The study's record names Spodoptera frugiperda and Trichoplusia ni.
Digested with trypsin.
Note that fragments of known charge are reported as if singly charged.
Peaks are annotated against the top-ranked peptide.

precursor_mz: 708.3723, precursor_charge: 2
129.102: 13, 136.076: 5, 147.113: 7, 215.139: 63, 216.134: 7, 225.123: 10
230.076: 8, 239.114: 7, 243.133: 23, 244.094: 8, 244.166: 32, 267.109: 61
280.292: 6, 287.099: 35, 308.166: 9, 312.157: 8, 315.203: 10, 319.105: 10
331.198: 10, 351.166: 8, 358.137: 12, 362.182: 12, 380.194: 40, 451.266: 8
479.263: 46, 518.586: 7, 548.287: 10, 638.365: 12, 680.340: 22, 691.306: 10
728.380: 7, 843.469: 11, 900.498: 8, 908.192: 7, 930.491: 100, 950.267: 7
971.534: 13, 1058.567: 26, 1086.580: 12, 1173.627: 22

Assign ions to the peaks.
129.10: y1-H2O
147.11: y1
215.14: a2
225.12: b2-H2O
243.13: b2
244.17: y2
312.16: b3-H2O
315.20: y3
930.49: y9
1086.58: y11

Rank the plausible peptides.
ELSGVSEQLSAAPK (99%)

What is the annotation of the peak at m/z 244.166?
What appears at m/z 244.166 is y2, namely the last 2 residues (PK), charge 1+.

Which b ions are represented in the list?
b2.